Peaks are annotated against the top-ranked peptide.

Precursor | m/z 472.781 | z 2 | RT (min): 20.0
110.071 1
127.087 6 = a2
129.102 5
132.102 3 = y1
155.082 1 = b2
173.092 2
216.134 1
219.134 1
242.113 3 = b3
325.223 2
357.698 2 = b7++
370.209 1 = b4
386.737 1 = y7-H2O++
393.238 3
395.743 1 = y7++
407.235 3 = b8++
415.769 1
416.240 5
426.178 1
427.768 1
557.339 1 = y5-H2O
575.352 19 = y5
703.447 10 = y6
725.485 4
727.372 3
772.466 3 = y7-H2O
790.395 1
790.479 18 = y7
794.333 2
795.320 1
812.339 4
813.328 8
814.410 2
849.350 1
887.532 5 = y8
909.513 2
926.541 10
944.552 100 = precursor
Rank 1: GPSKTSRVL (99%)
Intensity explained: 74%; Protein match: Bcl-2-related protein A1 (BCL2A1, Q16548); Protein positions: 29-37; Observed mass: 943.547 Da; Residues the ladder does not order: T5-R7

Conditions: The sample is from Homo sapiens. Sample details: material: primary tumor tissue (colon); clinical group: colorectal adenocarcinoma; extract: HLA class I peptides (W6/32 immunoprecipitation). The peptides went into the measurement without being digested by a protease. Which instrument? Orbitrap Ascend.